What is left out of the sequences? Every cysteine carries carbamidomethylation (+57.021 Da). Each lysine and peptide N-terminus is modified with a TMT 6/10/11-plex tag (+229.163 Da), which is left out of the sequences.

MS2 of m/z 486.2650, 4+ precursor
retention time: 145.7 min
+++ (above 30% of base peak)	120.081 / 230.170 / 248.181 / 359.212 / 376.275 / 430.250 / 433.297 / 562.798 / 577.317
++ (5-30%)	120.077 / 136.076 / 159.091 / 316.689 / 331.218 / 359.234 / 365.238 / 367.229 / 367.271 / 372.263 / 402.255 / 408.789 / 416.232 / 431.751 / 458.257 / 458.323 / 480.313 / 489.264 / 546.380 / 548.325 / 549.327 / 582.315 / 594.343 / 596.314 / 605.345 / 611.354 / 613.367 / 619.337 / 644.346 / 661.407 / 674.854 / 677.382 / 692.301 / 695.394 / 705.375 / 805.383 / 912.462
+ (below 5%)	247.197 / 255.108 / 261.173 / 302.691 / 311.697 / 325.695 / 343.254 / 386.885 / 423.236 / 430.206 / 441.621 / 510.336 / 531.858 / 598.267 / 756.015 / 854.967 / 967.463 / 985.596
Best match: EAFQLFDRTGDGK
How sure: 99%
Modified residues: only the fixed ones
Formula: C81[13C]8H138N20[15N]2O26
Mass error: -2.7 ppm
Backbone bonds with an ion: 11 of 12
Source protein: Myosin light polypeptide 6 (MYL6, P60660)
Location: 14-26
Protein's organism: Homo sapiens
Residues the ladder does not order: R8-T9
Assigned peaks:
* 120.08 = Imm-F
* 430.25 = b2
* 230.17 = whole tag
* 433.30 = y2
* 562.80 = y8++
* 359.21 = b1
* 376.28 = y1
* 577.32 = b3
* 402.26 = a2
* 619.34 = y9++
* 705.38 = b4
* 549.33 = a3
* 489.26 = y7++
* 431.75 = y6++
* 674.85 = y10-NH3++
* 331.22 = a1
* 677.38 = a4
* 605.35 = y4
* 548.33 = y3
* 430.21 = DRTG internal
* 423.24 = y6-NH3++

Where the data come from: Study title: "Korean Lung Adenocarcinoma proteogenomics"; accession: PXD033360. Origin (species): Homo sapiens. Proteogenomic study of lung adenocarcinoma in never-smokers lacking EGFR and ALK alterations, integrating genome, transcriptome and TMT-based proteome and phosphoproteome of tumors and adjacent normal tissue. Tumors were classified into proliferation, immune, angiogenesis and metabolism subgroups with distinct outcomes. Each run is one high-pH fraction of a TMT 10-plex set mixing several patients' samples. Sample conditions: material: lung tissue; clinical group: never-smoker lung adenocarcinoma without EGFR or ALK alteration; extract: tryptic peptides, high-pH reversed-phase fraction, global proteome; fraction: 22. The proteins were cleaved with trypsin. The measurements used Q Exactive as the mass spectrometer and HCD for fragmentation.